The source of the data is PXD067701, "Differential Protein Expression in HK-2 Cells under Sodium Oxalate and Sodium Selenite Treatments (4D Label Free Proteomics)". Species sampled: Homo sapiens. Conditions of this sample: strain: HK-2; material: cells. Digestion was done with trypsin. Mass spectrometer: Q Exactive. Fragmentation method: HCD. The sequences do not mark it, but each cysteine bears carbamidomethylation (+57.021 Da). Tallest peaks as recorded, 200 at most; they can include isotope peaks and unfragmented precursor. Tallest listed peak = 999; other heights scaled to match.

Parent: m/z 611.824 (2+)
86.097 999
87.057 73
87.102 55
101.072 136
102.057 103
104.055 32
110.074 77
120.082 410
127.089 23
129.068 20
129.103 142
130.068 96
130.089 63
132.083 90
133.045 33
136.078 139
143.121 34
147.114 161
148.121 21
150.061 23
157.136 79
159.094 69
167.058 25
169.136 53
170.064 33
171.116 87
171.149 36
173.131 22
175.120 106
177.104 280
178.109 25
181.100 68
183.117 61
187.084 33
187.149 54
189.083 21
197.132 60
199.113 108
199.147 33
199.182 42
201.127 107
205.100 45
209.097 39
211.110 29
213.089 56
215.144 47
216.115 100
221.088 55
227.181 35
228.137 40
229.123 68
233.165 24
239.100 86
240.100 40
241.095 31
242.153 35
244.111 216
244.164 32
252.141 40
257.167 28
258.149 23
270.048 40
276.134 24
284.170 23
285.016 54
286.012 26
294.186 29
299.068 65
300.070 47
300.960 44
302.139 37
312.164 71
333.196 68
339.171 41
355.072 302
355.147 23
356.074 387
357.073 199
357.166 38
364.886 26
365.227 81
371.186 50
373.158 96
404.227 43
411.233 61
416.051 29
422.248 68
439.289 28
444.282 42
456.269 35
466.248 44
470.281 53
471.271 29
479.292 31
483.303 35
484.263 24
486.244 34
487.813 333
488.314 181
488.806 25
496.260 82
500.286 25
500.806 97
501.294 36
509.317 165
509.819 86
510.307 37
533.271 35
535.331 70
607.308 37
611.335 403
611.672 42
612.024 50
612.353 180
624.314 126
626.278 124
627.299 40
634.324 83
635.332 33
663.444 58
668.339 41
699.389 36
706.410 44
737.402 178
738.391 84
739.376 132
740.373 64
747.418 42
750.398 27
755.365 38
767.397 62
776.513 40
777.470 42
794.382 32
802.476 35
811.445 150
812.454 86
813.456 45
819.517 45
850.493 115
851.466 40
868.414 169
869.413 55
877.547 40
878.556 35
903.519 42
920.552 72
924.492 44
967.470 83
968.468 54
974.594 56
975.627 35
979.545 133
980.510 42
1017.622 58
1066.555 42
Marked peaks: 175.120 y1 +R, 496.260 y4 +SFS, 624.314 y5 +Q, 737.402 y6 +L, 850.493 y7 +I, 979.545 y8 +E, 244.111 b2 +GW, 373.158 b3 +E, 486.244 b4 +I, 355.147 b3-H2O, 216.115 a2, 86.097 immonium L/I, 101.072 immonium Q, 102.057 immonium E, 120.082 immonium F, 159.094 immonium W, 87.102 immonium L/I iso1
Interpretation: GWEILQSFSR
Assignment confidence: 85%
PTMs: none; Calculated mass: 1221.6142 Da; Matched intensity: 24%; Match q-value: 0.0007; From protein: Endoplasmic reticulum mannosyl-oligosaccharide 1,2-alpha-mannosidase (MAN1B1, Q9UKM7); Position in protein: 620-629; Taxon: Homo sapiens; Observed mass: 1221.633 Da; Order taken from the database: G1-W2, S7-S9